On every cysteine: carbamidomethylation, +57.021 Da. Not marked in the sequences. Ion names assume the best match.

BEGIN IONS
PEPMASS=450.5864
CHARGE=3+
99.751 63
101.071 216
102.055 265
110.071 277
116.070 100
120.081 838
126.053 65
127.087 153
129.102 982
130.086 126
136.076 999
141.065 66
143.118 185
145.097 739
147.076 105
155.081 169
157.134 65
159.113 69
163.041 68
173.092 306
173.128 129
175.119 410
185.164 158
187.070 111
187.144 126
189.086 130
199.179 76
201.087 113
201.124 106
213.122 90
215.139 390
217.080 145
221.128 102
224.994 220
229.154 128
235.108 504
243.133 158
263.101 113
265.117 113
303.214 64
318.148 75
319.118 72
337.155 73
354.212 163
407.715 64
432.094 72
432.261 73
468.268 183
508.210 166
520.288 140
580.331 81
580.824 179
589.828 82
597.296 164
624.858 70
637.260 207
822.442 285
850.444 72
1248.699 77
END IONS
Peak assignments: y1 (175.119), y2 (303.214), y3 (432.261), y5 2+ (354.212), y6 (822.442), y7 2+ (468.268), y10 (1248.699), y10 2+ (624.858), b2 (173.092), y9-H2O 2+ (580.331), y9-NH3 2+ (580.824), b2-H2O (155.081), a2 (145.097), immonium E (102.055), immonium F (120.081)
Best candidate: TAELIDFKEKR
Reliability: very strong, 99%
PTMs: none
Chemical formula: C60H100N16O19
Monoisotopic mass: 1348.7351 Da
Share of listed intensity explained: 34%
Backbone bonds with an ion: 8 of 10
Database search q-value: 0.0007
Measured neutral mass: 1348.737 Da

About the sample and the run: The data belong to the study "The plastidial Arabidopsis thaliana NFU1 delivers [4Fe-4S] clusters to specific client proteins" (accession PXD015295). Sample organism: Arabidopsis thaliana. Sample details: material: seedlings; time: 14 days; extract: anti-GFP co-immunoprecipitate. The protease used was trypsin. MS instrument: Q Exactive. The software merged each recognised isotope cluster into one peak at charge 1.